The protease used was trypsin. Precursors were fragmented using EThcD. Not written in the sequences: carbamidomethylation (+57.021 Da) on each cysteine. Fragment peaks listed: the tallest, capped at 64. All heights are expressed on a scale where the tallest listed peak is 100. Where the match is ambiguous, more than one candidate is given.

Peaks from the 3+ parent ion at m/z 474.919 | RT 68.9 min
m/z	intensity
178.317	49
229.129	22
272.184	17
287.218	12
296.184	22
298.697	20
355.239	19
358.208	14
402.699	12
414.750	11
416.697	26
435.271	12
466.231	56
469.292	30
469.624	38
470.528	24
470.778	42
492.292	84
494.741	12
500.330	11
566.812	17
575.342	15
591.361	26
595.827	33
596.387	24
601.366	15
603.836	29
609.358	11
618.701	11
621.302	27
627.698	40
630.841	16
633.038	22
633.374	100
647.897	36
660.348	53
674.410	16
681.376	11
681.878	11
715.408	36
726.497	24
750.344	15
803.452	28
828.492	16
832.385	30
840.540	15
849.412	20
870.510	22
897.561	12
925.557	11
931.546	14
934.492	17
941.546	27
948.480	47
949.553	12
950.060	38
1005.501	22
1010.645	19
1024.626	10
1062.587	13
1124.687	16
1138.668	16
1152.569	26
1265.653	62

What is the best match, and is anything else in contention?
SEQMKEVVGFLR (confidence 99%)

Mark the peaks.
272.184 z(2) | 296.184 y(5)²⁺ | 416.697 b(7)²⁺ | 435.271 y(3) | 466.231 b(8)²⁺ | 492.292 y(4) | 494.741 b(9)²⁺ | 575.342 z(5) | 591.361 y(5) | 595.827 z(10)²⁺ | 603.836 y(10)²⁺ | 621.302 c(5) | 660.348 z(11)²⁺ | 674.410 z(6) | 750.344 c(6) | 803.452 z(7) | 832.385 b(7) | 849.412 c(7) | 931.546 z(8) | 948.480 c(8) | 1005.501 c(9) | 1062.587 z(9) | 1152.569 c(10) | 1265.653 c(11)
Apparently also in the isolation window: LRNVIINGINIGK (3+, m/z 475.30): 596.387 b(5) | 601.366 y(6) | 715.408 y(7) | 828.492 y(8)